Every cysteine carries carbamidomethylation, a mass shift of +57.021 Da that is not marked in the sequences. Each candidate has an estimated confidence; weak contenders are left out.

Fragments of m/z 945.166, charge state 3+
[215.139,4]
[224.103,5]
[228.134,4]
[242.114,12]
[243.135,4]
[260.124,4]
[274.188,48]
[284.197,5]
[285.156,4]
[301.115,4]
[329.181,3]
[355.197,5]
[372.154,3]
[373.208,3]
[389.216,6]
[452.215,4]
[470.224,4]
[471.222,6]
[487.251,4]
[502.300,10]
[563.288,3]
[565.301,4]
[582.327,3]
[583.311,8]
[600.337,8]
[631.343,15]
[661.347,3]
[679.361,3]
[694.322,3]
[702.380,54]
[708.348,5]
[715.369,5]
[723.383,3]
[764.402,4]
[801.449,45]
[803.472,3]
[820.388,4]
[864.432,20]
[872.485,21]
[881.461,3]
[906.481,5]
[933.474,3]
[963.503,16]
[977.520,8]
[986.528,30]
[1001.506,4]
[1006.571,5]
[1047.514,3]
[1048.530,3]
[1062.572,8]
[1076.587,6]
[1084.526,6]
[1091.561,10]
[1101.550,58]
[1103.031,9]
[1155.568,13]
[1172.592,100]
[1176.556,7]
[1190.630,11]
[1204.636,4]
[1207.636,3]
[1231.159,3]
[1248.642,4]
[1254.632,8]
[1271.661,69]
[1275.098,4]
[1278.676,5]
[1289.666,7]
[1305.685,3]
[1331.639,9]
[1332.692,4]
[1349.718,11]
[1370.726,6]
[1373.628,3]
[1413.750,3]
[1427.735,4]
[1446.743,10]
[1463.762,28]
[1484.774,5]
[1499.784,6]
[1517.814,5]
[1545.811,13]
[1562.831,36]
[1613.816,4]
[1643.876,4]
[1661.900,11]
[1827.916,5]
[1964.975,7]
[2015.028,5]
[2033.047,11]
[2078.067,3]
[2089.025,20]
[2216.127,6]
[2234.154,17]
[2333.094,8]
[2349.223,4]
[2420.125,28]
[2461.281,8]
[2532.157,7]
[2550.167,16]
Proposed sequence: GTTLNIGVIHGGSAANVVADNAVAELDVR (prob. 99%)
Formula: C120H201N37O42
Monoisotopic mass: 2832.4730 Da
Cleavages seen: 22 of 28
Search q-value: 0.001
Protein's organism: Enterobacter cloacae
Order taken from the database: G1-T3, G7-V8, G11-S13, V28-R29
Assigned peaks: 274.188 -> y(2); 389.216 -> y(3); 502.300 -> y(4); 631.343 -> y(5); 702.380 -> y(6); 801.449 -> y(7); 872.485 -> y(8); 986.528 -> y(9); 1101.550 -> y(10); 1172.592 -> y(11); 1271.661 -> y(12); 1370.726 -> y(13); 1484.774 -> y(14); 1827.916 -> y(19); 1964.975 -> y(20); 2078.067 -> y(21); 2234.154 -> y(23); 2461.281 -> y(25); 260.124 -> b(3); 373.208 -> b(4); 487.251 -> b(5); 600.337 -> b(6); 1006.571 -> b(10); 1207.636 -> b(13); 1278.676 -> b(14); 1349.718 -> b(15); 1463.762 -> b(16); 1562.831 -> b(17); 1661.900 -> b(18); 2033.047 -> b(22); 1084.526 -> y(10)-17; 1155.568 -> y(11)-17; 1254.632 -> y(12)-17; 2216.127 -> y(23)-18; 242.114 -> b(3)-18; 355.197 -> b(4)-18; 470.224 -> b(5)-17; 582.327 -> b(6)-18; 583.311 -> b(6)-17; 1332.692 -> b(15)-17; 1446.743 -> b(16)-17; 723.383 -> b(16)-18^2; 1545.811 -> b(17)-17; 1643.876 -> b(18)-18; 2015.028 -> b(22)-18; 215.139 -> TL internal; 228.134 -> LN internal; 243.135 -> EL internal; 285.156 -> NIG internal; 301.115 -> ADN internal; 329.181 -> TLN internal; 372.154 -> ADNA internal

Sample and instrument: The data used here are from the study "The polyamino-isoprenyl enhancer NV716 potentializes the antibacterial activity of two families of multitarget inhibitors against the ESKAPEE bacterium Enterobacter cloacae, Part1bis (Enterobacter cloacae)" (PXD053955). Sample: Enterobacter cloacae. The sample: strain: ATCC 23355; material: cell lysate; extract: streptavidin enrichment of click-labelled proteins. The protease used was trypsin. MS/MS acquired on Q Exactive Plus. Fragment peaks have been charge-reduced to 1+ wherever their charge could be determined.